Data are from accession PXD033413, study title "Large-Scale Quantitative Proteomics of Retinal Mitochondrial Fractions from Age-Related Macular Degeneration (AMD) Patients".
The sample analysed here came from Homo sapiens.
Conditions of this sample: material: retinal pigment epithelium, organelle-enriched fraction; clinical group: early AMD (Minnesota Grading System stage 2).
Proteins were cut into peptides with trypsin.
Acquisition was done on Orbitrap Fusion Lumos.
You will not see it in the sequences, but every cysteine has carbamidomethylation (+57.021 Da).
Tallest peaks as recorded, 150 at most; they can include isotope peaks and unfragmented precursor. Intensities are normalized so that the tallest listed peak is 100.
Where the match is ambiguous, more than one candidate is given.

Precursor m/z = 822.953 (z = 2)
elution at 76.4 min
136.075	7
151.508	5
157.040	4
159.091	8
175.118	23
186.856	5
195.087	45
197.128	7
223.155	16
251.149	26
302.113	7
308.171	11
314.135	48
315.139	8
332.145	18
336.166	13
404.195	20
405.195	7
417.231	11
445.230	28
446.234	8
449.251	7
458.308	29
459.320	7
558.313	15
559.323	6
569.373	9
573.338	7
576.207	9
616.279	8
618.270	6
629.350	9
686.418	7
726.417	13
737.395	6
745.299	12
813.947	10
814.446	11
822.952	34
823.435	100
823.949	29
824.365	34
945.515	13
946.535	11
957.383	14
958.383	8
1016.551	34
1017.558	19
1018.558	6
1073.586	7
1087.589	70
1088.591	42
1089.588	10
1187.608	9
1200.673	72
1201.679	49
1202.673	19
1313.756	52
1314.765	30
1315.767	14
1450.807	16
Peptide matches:
1. HGHLIAAQMLDVAIR - very strong, 99%
Modifications: none | Chemical formula: C72H121N23O19S | Monoisotopic mass: 1643.8930 Da | Share of listed intensity explained: 68% | Protein match: AP-3 complex subunit delta-1 (AP3D1, O14617) | Location: 433-447 | Protein's organism: Homo sapiens | Measured neutral mass: 1643.891 Da | Residues whose order the peaks leave open: H1-G2, Q8-M9, V12-I14
Ions assigned: 175.118 y1 | 195.087 b2 | 223.155 internal-HL-CO | 251.149 internal-HL | 308.171 internal-GHL | 314.135 b3-H2O | 315.139 b3-H2O isotope | 332.145 b3 | 417.231 a4 | 445.230 b4 | 446.234 b4 isotope | 458.308 y4 | 558.313 b5 | 573.338 y5 | 629.350 b6 | 686.418 y6 | 813.947 precursor-H2O^2+ | 814.446 precursor-H2O^2+ isotope | 822.952 precursor^2+ | 945.515 y8 | 1016.551 y9 | 1017.558 y9 isotope | 1018.558 y9 2nd isotope | 1087.589 y10 | 1088.591 y10 isotope | 1089.588 y10 2nd isotope | 1200.673 y11 | 1201.679 y11 isotope | 1202.673 y11 2nd isotope | 1313.756 y12 | 1314.765 y12 isotope | 1315.767 y12 2nd isotope | 1450.807 y13